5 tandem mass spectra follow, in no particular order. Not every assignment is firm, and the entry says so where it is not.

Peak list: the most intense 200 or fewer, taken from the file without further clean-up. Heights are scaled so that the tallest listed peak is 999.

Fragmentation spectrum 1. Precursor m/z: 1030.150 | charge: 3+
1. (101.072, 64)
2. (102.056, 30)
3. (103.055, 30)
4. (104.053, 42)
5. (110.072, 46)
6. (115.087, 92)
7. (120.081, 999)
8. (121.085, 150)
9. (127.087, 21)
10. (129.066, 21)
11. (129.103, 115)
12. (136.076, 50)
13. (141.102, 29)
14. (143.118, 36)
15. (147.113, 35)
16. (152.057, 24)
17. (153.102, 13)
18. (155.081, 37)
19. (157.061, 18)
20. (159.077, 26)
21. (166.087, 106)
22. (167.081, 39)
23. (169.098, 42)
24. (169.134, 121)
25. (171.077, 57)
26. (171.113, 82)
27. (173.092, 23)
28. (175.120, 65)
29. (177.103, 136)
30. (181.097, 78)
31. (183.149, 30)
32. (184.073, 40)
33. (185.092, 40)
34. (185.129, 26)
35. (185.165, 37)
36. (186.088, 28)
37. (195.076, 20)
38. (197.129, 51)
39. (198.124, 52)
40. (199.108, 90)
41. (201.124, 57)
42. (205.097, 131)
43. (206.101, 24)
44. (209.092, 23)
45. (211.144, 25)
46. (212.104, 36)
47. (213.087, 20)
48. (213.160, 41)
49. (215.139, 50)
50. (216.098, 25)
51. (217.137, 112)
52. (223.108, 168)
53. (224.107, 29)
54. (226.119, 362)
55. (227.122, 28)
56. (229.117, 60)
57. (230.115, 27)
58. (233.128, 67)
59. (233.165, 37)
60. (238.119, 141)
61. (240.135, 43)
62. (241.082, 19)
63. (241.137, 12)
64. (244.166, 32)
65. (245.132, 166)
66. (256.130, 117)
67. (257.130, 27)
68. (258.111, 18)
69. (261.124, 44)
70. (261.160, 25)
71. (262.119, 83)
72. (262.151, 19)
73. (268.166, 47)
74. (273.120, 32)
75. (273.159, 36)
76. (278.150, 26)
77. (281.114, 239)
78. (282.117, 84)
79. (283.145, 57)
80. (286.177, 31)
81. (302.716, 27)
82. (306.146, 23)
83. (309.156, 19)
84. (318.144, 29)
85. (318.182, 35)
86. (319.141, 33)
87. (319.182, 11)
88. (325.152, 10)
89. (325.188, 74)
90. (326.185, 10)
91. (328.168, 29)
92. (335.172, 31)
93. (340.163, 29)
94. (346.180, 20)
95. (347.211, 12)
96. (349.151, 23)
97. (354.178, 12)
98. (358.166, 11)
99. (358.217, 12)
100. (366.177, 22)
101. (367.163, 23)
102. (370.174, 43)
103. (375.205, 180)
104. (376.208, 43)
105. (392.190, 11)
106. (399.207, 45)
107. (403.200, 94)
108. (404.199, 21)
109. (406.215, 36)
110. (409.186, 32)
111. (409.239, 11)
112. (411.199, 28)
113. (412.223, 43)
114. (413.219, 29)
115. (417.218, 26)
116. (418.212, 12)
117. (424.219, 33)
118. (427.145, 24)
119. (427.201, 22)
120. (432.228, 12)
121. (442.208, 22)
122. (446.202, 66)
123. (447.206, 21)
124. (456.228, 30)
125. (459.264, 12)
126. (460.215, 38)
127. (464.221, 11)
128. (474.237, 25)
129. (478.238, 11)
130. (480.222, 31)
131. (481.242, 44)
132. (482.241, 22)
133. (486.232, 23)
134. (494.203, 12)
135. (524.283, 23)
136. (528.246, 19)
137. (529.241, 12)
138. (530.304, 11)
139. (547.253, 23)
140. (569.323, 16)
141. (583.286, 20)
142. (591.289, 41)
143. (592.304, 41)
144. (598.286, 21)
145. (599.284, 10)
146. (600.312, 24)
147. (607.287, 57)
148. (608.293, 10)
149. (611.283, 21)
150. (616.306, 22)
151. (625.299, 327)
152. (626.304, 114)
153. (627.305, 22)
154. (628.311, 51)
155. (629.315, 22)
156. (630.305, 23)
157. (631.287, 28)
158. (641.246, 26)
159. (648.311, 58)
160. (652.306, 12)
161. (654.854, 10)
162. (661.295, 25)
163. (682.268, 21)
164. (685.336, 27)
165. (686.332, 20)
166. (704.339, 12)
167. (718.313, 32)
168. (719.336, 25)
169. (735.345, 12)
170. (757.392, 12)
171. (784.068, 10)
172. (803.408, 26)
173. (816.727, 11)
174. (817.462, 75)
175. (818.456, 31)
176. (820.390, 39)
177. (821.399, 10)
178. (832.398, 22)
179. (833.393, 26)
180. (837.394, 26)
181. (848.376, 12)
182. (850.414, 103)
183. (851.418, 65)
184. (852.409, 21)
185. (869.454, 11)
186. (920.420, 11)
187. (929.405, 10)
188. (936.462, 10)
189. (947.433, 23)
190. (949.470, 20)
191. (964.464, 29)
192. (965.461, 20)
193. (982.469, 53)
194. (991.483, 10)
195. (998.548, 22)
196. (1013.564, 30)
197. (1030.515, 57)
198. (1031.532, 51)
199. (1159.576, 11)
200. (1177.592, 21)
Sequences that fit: {"LMITAGPGQAS[Phospho]PAPYGQTNGFVPQPTGFGF": 0.35, "LMITAGPGQASPAPYGQT[Phospho]NGFVPQPTGFGF": 0.20}
Fragment matches (best match):
101.072 imm Q
104.053 imm M
120.081 imm F
121.085 imm F isotope
136.076 imm Y
166.087 y1+
205.097 y2-H2O+
206.101 y2-H2O+ isotope
212.104 internal GPG
217.137 a2+
223.108 y2+
226.119 internal AGP
227.122 internal AGP isotope
230.115 internal TAG
238.119 internal PTG-H2O
245.132 b2+
256.130 internal PTG
262.119 internal GFG
268.166 internal ITA-H2O
273.120 internal TNG
286.177 internal ITA
306.146 internal TGF
318.144 internal PYG
319.141 internal NGF
325.188 internal VPQ
328.168 internal MIT-H2O
340.163 internal GPGQ
346.180 internal MIT
349.151 internal YGQ
354.178 internal PGQA
358.217 b3+
370.174 y3+
403.200 internal PTGF
409.186 y4-H2O+
417.218 internal MITA
418.212 internal NGFV
424.219 internal PQPT
427.201 y4+
446.202 internal PYGQ
447.206 internal PYGQ isotope
459.264 b4+
481.242 internal PQPTG
482.241 internal PQPTG isotope
486.232 internal PAPYG
528.246 y5+
530.304 b5+
547.253 internal PYGQT
607.287 y6-H2O+
608.293 y6-H2O+ isotope
625.299 y6+
626.304 y6+ isotope
627.305 y6+ 2nd isotope
628.311 internal PQPTGF
629.315 internal PQPTGF isotope
661.295 internal PYGQTN
735.345 y7-H2O+
832.398 y8-H2O+
833.393 y8-NH3+
850.414 y8+
851.418 y8+ isotope
869.454 b9+
949.470 y9+
1177.592 b13-H3PO4+

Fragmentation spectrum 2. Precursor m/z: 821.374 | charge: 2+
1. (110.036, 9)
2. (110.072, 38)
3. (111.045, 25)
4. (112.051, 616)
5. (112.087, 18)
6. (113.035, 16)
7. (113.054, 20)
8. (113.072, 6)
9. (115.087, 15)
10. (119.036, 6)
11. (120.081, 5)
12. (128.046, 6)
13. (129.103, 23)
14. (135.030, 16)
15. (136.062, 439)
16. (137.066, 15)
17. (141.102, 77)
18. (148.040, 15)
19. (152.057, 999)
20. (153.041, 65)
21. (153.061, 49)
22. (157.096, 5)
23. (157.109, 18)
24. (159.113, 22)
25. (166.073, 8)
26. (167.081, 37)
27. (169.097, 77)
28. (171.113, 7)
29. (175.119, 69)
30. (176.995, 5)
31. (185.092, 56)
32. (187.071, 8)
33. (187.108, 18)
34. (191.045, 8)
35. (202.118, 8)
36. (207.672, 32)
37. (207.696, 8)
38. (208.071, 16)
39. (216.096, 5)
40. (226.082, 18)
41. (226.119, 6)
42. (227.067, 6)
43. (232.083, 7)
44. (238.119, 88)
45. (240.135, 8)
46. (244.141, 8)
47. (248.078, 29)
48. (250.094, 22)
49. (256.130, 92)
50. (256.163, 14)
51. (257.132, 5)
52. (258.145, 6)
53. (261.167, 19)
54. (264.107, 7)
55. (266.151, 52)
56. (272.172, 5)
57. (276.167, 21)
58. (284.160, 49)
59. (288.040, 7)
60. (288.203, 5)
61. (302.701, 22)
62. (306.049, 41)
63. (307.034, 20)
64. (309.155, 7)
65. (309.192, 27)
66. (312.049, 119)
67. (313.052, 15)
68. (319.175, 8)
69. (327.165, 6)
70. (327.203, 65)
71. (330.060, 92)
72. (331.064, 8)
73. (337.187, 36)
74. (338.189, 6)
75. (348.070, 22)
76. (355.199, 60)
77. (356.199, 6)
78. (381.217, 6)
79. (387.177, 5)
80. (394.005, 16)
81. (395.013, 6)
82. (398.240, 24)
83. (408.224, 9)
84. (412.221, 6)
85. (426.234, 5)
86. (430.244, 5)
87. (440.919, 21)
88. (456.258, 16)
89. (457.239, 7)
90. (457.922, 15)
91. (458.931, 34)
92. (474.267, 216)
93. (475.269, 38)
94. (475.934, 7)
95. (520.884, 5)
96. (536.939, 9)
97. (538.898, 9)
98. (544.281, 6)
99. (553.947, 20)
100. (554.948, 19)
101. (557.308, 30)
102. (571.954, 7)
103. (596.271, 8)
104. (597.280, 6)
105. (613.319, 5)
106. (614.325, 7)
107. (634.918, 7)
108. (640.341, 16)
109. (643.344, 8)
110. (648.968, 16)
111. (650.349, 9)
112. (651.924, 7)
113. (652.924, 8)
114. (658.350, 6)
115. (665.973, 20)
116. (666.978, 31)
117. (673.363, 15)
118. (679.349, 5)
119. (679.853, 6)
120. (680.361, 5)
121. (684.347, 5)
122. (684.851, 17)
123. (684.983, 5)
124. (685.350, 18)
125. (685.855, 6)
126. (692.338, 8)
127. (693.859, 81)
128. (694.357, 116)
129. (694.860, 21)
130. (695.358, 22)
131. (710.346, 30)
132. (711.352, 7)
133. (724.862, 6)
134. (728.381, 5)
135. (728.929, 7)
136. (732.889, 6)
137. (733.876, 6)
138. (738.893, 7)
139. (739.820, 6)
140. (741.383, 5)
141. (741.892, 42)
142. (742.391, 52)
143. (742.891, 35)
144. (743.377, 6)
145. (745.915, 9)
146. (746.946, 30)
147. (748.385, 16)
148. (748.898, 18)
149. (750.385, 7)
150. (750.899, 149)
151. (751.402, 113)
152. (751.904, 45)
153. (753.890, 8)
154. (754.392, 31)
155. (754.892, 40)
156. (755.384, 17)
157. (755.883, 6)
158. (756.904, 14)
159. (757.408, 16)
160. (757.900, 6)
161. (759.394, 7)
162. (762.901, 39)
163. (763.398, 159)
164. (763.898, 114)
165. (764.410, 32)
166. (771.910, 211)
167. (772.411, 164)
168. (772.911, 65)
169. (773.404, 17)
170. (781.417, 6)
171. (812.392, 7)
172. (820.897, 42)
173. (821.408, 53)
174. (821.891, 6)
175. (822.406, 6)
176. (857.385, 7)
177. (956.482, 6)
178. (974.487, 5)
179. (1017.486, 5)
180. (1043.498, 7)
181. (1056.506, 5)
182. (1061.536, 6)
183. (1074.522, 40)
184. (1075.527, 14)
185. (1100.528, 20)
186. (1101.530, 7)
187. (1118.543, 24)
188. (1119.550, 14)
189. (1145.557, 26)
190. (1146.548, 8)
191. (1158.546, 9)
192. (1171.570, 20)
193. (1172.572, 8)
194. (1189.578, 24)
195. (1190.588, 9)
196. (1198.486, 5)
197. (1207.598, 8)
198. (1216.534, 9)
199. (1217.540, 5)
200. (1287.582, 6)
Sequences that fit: {"APSVAGSNTTTT[Phospho]PTTR": 0.70, "APSVAGSNTT[Phospho]TTPTTR": 0.05, "APSVAGS[Phospho]NTTTTPTTR": 0.05, "APSVAGSNT[Phospho]TTTPTTR": 0.05}
From protein: COPII coat assembly protein sec16 (sec16, Q9HEC9); Species: Neurospora crassa
Fragment matches (best match):
112.087 imm R-NH3
141.102 a2+
157.109 y1-H2O+
169.097 b2+
175.119 y1+
238.119 b3-H2O+
256.130 b3+
257.132 b3+ isotope
276.167 y2+
327.203 a4+
337.187 b4-H2O+
338.189 b4-H2O+ isotope
355.199 b4+
356.199 b4+ isotope
398.240 a5+
408.224 b5-H2O+
426.234 b5+
456.258 y4-H2O+
457.239 y4-NH3+
474.267 y4+
475.269 y4+ isotope
557.308 y5-H3PO4+
658.350 y6-H3PO4+
759.394 y7-H3PO4+
857.385 y7+
974.487 y9-H3PO4+
1118.543 y11-H3PO4+
1119.550 y11-H3PO4+ isotope
1189.578 y12-H3PO4+
1190.588 y12-H3PO4+ isotope

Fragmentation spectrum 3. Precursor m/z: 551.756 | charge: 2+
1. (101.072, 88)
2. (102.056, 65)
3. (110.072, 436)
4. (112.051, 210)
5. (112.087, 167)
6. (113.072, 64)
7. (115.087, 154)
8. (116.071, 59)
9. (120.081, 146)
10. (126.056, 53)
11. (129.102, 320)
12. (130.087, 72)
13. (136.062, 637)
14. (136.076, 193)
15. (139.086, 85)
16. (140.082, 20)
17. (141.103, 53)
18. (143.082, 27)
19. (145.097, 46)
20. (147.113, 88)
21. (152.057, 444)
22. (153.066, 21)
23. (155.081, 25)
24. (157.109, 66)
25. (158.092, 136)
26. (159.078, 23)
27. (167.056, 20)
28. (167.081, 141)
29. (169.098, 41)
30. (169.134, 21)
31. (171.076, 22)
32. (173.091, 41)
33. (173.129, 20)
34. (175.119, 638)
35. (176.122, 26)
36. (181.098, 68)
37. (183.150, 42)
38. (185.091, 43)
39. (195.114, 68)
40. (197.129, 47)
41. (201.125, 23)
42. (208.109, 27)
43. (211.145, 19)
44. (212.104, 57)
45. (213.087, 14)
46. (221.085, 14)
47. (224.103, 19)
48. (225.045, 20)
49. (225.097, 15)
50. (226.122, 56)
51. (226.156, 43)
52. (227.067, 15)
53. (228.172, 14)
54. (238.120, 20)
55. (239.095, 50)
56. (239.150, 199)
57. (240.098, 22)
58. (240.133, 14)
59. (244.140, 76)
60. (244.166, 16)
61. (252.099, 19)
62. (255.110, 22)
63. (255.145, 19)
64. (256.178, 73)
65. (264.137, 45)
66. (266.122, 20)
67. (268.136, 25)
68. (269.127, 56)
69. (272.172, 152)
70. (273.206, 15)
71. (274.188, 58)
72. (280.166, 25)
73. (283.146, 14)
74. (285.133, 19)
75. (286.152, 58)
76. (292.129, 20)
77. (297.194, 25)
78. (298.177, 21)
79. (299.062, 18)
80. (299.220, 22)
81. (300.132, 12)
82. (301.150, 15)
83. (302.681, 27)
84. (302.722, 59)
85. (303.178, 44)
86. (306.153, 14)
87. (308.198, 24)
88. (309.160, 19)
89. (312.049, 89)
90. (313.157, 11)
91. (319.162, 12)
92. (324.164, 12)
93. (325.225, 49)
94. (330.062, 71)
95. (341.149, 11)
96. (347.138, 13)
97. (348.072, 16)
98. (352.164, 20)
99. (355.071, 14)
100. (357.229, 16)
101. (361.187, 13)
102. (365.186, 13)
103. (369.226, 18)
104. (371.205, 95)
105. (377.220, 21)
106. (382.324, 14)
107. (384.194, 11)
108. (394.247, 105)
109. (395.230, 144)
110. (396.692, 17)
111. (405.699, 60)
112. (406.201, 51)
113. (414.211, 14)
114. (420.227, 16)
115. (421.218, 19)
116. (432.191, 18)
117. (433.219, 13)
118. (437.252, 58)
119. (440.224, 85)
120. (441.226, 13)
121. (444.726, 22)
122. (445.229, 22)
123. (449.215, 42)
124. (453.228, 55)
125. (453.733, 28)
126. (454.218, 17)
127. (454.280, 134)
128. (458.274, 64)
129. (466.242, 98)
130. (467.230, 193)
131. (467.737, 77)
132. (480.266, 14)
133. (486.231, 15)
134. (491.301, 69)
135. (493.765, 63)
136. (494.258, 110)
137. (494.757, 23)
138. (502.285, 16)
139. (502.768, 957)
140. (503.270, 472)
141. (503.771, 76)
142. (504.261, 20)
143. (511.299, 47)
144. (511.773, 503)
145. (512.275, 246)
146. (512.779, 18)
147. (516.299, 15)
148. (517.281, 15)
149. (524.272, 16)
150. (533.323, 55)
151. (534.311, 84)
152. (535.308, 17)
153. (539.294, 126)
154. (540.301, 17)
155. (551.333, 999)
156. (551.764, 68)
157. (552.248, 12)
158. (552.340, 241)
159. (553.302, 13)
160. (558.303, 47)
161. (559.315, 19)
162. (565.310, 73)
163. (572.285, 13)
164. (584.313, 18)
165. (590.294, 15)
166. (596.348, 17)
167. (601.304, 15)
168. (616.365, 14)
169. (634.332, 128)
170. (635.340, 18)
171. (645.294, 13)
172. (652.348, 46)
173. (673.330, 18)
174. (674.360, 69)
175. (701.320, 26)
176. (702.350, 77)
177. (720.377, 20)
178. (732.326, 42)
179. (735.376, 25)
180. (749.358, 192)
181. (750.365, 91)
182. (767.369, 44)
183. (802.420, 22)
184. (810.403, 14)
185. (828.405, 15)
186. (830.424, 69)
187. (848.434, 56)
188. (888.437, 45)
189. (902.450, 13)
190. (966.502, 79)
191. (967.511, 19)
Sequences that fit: {"VRDS[Phospho]VYQR": 0.99}
Calculated mass: 1101.4968 Da; Matched intensity: 30%; Backbone bonds with an ion: 6 of 7; From protein: HMG box domain-containing protein (NCU03126, Q7SFW9); Species: Neurospora crassa
Fragment matches:
101.072 imm Q
112.087 imm R-NH3
136.076 imm Y
157.109 y1-H2O+
158.092 y1-NH3+
175.119 y1+
176.122 y1+ isotope
239.150 b2-NH3+
256.178 b2+
286.152 y2-NH3+
303.178 y2+
371.205 b3+
440.224 b4-H3PO4+
441.226 b4-H3PO4+ isotope
449.215 y3-NH3+
466.242 y3+
502.768 precursor-H3PO4++
503.270 precursor-H3PO4++ isotope
503.771 precursor-H3PO4++ 2nd isotope
539.294 b5-H3PO4+
540.301 b5-H3PO4+ isotope
565.310 y4+
634.332 y5-H3PO4+
635.340 y5-H3PO4+ isotope
749.358 y6-H3PO4+
750.365 y6-H3PO4+ isotope
830.424 b7-H3PO4+

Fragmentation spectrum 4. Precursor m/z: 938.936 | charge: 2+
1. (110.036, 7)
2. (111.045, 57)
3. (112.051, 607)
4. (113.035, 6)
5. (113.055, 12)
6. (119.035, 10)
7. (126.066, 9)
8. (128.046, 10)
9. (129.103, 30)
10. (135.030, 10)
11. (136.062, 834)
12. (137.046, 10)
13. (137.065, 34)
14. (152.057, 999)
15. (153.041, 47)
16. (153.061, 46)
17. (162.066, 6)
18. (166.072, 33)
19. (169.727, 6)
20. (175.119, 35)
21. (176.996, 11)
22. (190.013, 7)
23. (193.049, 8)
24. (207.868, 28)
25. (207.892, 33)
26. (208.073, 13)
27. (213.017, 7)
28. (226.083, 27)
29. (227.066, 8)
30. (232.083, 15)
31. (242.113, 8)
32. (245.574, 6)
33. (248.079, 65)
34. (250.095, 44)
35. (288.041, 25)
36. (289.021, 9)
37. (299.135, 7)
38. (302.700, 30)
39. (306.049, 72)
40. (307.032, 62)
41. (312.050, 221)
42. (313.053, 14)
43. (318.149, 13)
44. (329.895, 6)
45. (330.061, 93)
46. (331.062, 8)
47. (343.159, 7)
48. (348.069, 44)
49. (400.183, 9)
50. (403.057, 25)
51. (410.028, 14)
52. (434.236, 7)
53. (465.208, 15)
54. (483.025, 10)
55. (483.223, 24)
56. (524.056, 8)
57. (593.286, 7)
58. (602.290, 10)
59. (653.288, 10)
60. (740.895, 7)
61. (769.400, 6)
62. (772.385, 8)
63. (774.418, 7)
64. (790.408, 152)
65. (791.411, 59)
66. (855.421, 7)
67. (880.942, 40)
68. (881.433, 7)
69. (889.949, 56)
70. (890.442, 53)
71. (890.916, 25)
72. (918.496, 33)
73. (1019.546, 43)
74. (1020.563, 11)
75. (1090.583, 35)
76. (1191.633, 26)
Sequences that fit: {"S[Phospho]ATGTTSTATKPTASSATR": 0.65, "SATGT[Phospho]TSTATKPTASSATR": 0.05, "SAT[Phospho]GTTSTATKPTASSATR": 0.05, "SATGTTS[Phospho]TATKPTASSATR": 0.05}
From protein: ELK domain-containing protein (NCU04826, Q7S6K9); Species: Neurospora crassa
Fragment matches (best match):
175.119 y1+
242.113 b3-H3PO4+
299.135 b4-H3PO4+
400.183 b5-H3PO4+
434.236 y4+
769.400 y16++
790.408 y8+
791.411 y8+ isotope
889.949 precursor-H3PO4++
918.496 y9+
1019.546 y10+
1090.583 y11+
1191.633 y12+

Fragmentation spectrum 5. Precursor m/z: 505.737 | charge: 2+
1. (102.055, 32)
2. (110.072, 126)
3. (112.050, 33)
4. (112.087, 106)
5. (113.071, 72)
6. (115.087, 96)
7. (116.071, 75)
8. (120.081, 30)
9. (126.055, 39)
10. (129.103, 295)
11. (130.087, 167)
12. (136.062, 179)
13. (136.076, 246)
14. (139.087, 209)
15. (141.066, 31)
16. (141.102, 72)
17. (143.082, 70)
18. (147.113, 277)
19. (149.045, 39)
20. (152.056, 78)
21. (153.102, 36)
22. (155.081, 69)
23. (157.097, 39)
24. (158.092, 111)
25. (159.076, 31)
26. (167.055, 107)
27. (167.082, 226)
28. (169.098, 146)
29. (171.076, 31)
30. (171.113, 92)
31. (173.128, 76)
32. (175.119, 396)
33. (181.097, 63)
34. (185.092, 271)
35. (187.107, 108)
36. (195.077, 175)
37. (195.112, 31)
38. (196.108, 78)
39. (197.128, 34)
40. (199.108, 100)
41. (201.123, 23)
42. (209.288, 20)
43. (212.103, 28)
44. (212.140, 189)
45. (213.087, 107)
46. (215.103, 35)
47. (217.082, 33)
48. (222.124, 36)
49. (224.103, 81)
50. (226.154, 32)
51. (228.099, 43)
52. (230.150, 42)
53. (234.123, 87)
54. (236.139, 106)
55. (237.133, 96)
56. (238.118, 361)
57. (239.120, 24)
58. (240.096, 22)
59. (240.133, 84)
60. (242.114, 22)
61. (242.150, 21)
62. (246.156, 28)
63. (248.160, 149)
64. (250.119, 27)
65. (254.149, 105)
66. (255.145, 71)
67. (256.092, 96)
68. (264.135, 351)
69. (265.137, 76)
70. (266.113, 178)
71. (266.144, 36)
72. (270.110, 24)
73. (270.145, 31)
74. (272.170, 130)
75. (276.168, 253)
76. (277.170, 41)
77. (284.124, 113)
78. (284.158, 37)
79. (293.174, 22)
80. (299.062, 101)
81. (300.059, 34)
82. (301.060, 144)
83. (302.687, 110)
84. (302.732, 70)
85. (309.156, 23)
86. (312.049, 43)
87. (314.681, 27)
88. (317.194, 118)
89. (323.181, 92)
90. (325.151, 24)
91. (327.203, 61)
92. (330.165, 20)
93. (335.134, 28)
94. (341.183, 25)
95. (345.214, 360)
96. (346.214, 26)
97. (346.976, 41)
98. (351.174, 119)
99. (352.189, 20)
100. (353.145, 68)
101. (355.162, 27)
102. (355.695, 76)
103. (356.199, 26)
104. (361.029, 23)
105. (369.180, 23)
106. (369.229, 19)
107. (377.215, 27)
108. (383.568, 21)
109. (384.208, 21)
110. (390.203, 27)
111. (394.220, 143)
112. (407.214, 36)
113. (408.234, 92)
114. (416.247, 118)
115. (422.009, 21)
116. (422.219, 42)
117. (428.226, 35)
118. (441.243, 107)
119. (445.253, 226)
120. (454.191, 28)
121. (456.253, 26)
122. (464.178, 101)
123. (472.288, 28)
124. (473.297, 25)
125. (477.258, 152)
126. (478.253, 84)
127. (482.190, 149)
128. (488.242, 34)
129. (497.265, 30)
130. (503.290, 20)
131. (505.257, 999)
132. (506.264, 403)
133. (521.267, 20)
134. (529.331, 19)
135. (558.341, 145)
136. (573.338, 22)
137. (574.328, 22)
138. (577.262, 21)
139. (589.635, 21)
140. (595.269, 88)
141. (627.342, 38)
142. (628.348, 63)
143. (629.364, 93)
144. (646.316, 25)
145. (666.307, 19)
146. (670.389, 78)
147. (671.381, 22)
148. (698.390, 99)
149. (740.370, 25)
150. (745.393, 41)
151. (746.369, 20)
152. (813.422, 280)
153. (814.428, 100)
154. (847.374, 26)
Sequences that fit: {"VDS[Phospho]ALQAAR": 0.99}
Calculated mass: 1009.4594 Da; Matched intensity: 14%; Backbone bonds with an ion: 6 of 8; From protein: RING-type E3 ubiquitin transferase (NCU01964, Q7RW02); Species: Neurospora crassa
Fragment matches:
112.087 imm R-NH3
158.092 y1-NH3+
175.119 y1+
187.107 a2+
215.103 b2+
246.156 y2+
284.124 b3-H3PO4+
317.194 y3+
355.162 b4-H3PO4+
407.214 y8-H3PO4++
428.226 y4-NH3+
445.253 y4+
558.341 y5+
698.390 y7-H3PO4+
813.422 y8-H3PO4+
814.428 y8-H3PO4+ isotope

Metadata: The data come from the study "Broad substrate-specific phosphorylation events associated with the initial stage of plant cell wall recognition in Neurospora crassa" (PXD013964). The specimen is from Neurospora crassa. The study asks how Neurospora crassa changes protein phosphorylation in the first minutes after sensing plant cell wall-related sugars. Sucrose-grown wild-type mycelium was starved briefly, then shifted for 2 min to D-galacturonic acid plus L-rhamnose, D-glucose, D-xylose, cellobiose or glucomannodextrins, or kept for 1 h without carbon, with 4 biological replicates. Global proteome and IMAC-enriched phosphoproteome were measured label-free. Protease used: trypsin. Tandem mass spectra were obtained on Q Exactive.